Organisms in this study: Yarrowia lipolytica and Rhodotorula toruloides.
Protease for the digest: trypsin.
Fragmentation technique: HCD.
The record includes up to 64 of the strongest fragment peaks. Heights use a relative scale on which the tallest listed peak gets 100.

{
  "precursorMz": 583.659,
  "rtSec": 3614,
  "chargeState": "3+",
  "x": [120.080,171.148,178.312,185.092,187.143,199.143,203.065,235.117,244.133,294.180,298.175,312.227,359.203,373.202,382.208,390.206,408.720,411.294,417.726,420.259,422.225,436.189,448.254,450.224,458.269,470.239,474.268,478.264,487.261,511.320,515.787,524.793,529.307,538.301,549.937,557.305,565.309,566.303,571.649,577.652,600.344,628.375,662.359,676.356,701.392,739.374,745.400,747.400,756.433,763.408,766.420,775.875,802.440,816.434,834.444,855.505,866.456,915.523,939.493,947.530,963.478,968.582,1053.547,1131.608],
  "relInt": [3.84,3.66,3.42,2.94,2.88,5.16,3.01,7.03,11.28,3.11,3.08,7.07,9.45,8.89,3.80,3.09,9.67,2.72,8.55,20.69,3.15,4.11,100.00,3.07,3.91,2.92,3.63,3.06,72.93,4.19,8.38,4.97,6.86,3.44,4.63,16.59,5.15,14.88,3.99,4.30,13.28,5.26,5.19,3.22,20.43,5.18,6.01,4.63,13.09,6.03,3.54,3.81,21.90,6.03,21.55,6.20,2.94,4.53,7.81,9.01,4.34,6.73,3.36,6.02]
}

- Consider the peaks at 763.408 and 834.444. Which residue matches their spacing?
  The distance between the peaks is 71.036, which fits the residue mass of alanine (A), 71.037.

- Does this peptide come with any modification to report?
  The answer is no.

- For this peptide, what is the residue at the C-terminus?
  R (arginine).

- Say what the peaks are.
  * 390.206 = y4
* 487.261 = y5
* 244.133 = y5++
* 600.344 = y6
* 701.392 = y7
* 802.440 = y8
* 915.523 = y9
* 458.269 = y9++
* 235.117 = b2
* 662.359 = b7
* 763.408 = b8
* 382.208 = b8++
* 834.444 = b9
* 417.726 = b9++
* 947.530 = b10
* 474.268 = b10++
* 524.793 = b11++
* 470.239 = y5-NH3
* 745.400 = b8-H2O
* 373.202 = b8-H2O++
* 816.434 = b9-H2O
* 408.720 = b9-H2O++
* 515.787 = b11-H2O++
* 1131.608 = b12-H2O
* 577.652 = prec-H2O+++

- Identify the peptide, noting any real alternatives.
  PHTLGGVTALTTLPGTGR (0.99)

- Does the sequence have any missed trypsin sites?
  None.